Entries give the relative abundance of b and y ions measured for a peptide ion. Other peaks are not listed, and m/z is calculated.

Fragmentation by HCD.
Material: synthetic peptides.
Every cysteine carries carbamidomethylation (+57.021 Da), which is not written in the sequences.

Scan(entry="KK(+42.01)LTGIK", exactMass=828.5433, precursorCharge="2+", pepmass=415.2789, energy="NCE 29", MZ=[147.113, 260.197, 299.208, 317.218, 418.266, 531.350, 570.361, 683.445, 701.456], y=[100, 5, 15, 27, 15, 24, 36, 26, 38], ion=["y1", "y2", "b2", "y3", "y4", "y5", "b5", "b6", "y6"])

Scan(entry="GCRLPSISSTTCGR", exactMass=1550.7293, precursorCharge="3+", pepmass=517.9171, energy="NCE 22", MZ=[175.119, 218.059, 232.140, 247.113, 292.652, 297.637, 336.168, 341.153, 374.160, 384.669, 392.171, 392.710, 436.226, 441.211, 479.742, 487.245, 493.219, 530.266, 533.253, 580.790, 589.795, 594.266, 667.846, 671.329, 681.298, 768.331, 784.413, 871.445, 881.415, 958.477, 968.447, 1059.525], y=[2, 2, 6, 5, 9, 13, 20, 11, 2, 24, 27, 69, 57, 6, 17, 13, 68, 10, 10, 3, 1, 65, 6, 38, 75, 100, 56, 16, 4, 6, 3, 2], ion=["y1", "b2", "y2", "y4++", "b5++", "y5++", "b6++", "y6++", "b3", "y7++", "y3", "b7++", "b8++", "y8++", "b9++", "b4", "y4", "b10++", "y10++", "b11++", "y11++", "y5", "y12++", "b6", "y6", "y7", "b7", "b8", "y8", "b9", "y9", "b10"])

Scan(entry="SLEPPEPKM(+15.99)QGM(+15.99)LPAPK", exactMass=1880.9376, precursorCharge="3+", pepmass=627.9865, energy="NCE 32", MZ=[147.113, 201.123, 244.166, 315.203, 330.166, 412.255, 513.252, 525.340, 566.796, 605.792, 615.323, 672.375, 679.844, 728.370, 750.367, 776.897, 784.378, 819.897, 841.418, 857.455, 1004.490, 1229.638, 1358.681], y=[14, 77, 50, 3, 12, 22, 3, 4, 4, 3, 61, 3, 2, 44, 2, 100, 2, 2, 5, 5, 5, 6, 2], ion=["y1", "b2", "y2", "y3", "b3", "y4", "b9++", "y5", "y10++", "b11++", "y11++", "y6", "y12++", "y13++", "b7", "y14++", "b14++", "b15++", "y15++", "y8", "y9", "y11", "y12"])

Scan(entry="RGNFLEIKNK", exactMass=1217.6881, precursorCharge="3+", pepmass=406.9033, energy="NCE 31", MZ=[147.113, 214.130, 251.671, 261.156, 294.666, 328.173, 372.734, 389.251, 475.241, 502.335, 536.799, 588.325, 631.377, 717.368, 744.461, 830.452], y=[3, 1, 6, 24, 1, 45, 2, 19, 100, 16, 3, 14, 25, 13, 2, 2], ion=["y1", "b2", "y4++", "y2", "b5++", "b3", "y6++", "y3", "b4", "y4", "b9++", "b5", "y5", "b6", "y6", "b7"])

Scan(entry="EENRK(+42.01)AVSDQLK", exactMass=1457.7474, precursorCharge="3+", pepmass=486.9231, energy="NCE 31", MZ=[147.113, 259.092, 260.197, 295.661, 350.175, 385.693, 388.255, 503.282, 543.817, 590.314, 600.286, 600.838, 665.360, 689.383, 699.342, 760.420, 770.379, 869.448, 930.525], y=[7, 2, 13, 2, 2, 3, 10, 14, 6, 100, 1, 30, 10, 53, 4, 12, 11, 1, 1], ion=["y1", "b2", "y2", "y5++", "b5++", "b6++", "y3", "y4", "y9++", "y5", "b10++", "y10++", "y11++", "y6", "b5", "y7", "b6", "b7", "y8"])

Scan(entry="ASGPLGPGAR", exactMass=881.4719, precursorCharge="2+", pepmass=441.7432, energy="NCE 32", MZ=[159.076, 175.119, 303.178, 313.151, 334.198, 362.709, 400.230, 457.252, 570.336, 667.389, 724.410, 811.442], y=[5, 3, 2, 2, 39, 10, 43, 100, 35, 17, 23, 5], ion=["b2", "y1", "y3", "b4", "y7++", "y8++", "y4", "y5", "y6", "y7", "y8", "y9"])

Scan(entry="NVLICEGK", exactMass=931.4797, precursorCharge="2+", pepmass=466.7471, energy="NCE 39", MZ=[147.113, 204.134, 214.119, 327.203, 333.177, 493.208, 606.292, 719.376, 729.360], y=[12, 57, 38, 8, 28, 100, 45, 38, 2], ion=["y1", "y2", "b2", "b3", "y3", "y4", "y5", "y6", "b6"])

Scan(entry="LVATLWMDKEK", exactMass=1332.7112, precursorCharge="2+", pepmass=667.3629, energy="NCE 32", MZ=[147.113, 213.160, 276.155, 284.197, 385.245, 404.250, 418.702, 475.244, 498.329, 519.277, 525.768, 561.287, 610.821, 650.318, 684.408, 836.397, 949.481, 1050.529, 1121.566, 1187.613, 1220.634], y=[10, 71, 7, 16, 13, 23, 5, 8, 3, 20, 10, 26, 13, 36, 2, 81, 35, 40, 100, 1, 6], ion=["y1", "b2", "y2", "b3", "b4", "y3", "y6++", "y7++", "b5", "y4", "y8++", "y9++", "y10++", "y5", "b6", "y6", "y7", "y8", "y9", "b10", "y10"])

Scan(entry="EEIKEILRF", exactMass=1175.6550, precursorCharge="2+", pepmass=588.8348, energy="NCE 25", MZ=[259.092, 322.187, 372.177, 403.250, 435.271, 459.792, 506.295, 524.313, 548.355, 629.314, 677.398, 805.493, 918.577], y=[60, 10, 20, 30, 20, 100, 60, 20, 40, 10, 100, 80, 30], ion=["b2", "y2", "b3", "y6++", "y3", "y7++", "b8++", "y8++", "y4", "b5", "y5", "y6", "y7"])

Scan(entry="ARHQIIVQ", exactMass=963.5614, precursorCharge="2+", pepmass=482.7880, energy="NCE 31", MZ=[147.076, 228.146, 246.145, 247.135, 303.677, 359.229, 360.219, 365.204, 409.753, 493.263, 606.347, 719.431, 818.500], y=[94, 5, 53, 43, 86, 2, 38, 11, 6, 53, 100, 83, 34], ion=["y1", "b2", "y2", "b4++", "b5++", "y3", "b6++", "b3", "b7++", "b4", "b5", "b6", "b7"])

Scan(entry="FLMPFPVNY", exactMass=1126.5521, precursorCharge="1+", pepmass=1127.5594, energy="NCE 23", MZ=[261.160, 296.124, 392.200, 489.253, 492.245, 636.321, 639.314, 733.374, 736.366, 832.443, 867.407, 946.486], y=[2, 3, 3, 2, 54, 9, 2, 2, 100, 14, 18, 15], ion=["b2", "y2", "b3", "b4", "y4", "b5", "y5", "b6", "y6", "b7", "y7", "b8"])

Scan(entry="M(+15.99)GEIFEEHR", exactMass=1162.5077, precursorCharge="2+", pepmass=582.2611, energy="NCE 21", MZ=[175.119, 205.064, 312.178, 334.107, 415.711, 441.220, 447.191, 480.233, 570.263, 594.259, 717.331, 723.302, 830.416, 852.344, 959.458, 989.403, 1016.480], y=[19, 41, 22, 70, 4, 17, 32, 5, 29, 11, 100, 4, 76, 5, 7, 13, 15], ion=["y1", "b2", "y2", "b3", "y6++", "y3", "b4", "y7++", "y4", "b5", "y5", "b6", "y6", "b7", "y7", "b8", "y8"])

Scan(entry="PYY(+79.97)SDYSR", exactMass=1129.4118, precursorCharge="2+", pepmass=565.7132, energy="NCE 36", MZ=[175.119, 261.123, 262.151, 425.214, 504.153, 517.187, 540.241, 591.185, 627.273, 706.212, 870.303, 1033.366], y=[23, 22, 11, 69, 12, 12, 12, 3, 46, 13, 81, 100], ion=["y1", "b2", "y2", "y3", "b3", "y7++", "y4", "b4", "y5", "b5", "y6", "y7"])

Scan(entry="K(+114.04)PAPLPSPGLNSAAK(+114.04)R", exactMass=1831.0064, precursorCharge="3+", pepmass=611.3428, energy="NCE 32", MZ=[175.119, 254.648, 280.169, 323.685, 340.198, 359.716, 380.707, 403.232, 411.235, 417.257, 437.249, 480.269, 488.294, 508.288, 514.286, 536.811, 557.802, 559.331, 606.328, 621.372, 637.349, 646.363, 662.870, 711.397, 746.915, 760.406, 795.442, 805.457, 873.490, 930.512, 959.531, 1027.564, 1072.615, 1114.596, 1211.649], y=[13, 3, 2, 3, 11, 7, 3, 4, 33, 8, 3, 8, 33, 8, 85, 3, 3, 47, 8, 85, 4, 69, 2, 1, 1, 100, 1, 50, 18, 39, 23, 34, 7, 10, 5], ion=["y1", "b4++", "y4++", "y5++", "b2", "b6++", "y6++", "b7++", "b3", "y2", "y7++", "b9++", "y3", "b4", "y9++", "b10++", "y10++", "y4", "y11++", "b5", "b12++", "y5", "y12++", "y13++", "y14++", "y6", "y15++", "b7", "y7", "y8", "b9", "y9", "b10", "y10", "y11"])